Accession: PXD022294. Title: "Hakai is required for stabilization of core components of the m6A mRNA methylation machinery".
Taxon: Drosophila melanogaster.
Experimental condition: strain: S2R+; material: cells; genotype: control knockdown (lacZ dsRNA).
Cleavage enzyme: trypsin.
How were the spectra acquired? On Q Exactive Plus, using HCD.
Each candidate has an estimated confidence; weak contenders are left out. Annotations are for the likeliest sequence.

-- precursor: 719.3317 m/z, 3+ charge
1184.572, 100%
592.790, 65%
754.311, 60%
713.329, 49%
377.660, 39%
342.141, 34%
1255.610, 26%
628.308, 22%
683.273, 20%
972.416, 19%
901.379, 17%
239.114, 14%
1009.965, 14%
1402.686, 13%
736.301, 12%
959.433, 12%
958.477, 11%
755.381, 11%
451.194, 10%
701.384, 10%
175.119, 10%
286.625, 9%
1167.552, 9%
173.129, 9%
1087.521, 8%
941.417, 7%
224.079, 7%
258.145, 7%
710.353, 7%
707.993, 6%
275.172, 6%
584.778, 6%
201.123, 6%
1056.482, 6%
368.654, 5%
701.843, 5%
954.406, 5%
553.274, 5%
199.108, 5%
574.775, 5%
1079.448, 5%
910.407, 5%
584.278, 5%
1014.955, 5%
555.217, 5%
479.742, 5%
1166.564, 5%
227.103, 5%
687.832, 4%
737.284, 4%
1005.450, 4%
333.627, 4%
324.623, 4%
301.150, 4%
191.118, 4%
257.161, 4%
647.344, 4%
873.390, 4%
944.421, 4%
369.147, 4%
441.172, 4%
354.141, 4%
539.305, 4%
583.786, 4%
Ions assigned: 275.172: y2, 958.477: y7, 479.742: y7^2, 1087.521: y8, 1184.572: y9, 592.790: y9^2, 1255.610: y10, 628.308: y10^2, 1402.686: y11, 701.843: y11^2, 959.433: y16^2, 1009.965: y17^2, 239.114: b2, 354.141: b3, 441.172: b4, 555.217: b5, 683.273: b6, 342.141: b6^2, 754.311: b7, 377.660: b7^2, 901.379: b8, 451.194: b8^2, 972.416: b9, 941.417: b16^2, 1005.450: b17^2, 257.161: y2-H2O, 258.145: y2-NH3, 1166.564: y9-H2O, 1167.552: y9-NH3, 583.786: y9-H2O^2, 584.278: y9-NH3^2, 333.627: b6-NH3^2, 736.301: b7-H2O, 737.284: b7-NH3, 368.654: b7-H2O^2, 369.147: b7-NH3^2, 954.406: b9-H2O, 873.390: a8, 944.421: a9, 713.329: prec-H2O^3, 199.108: int(PE-CO), 227.103: int(PE), 584.778: y9-NH3^2 iso1
Best match: HTDSNQAFAPEGC[+125.0477]RLEQK, 99%
PTMs: N-ethylmaleimide on C13
Elemental formula: C90H138N28O32S
Share of listed intensity explained: 84%
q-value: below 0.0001
Protein's organism: Drosophila melanogaster
Measured neutral mass: 2154.973 Da
Order not shown by the fragments: G12-E16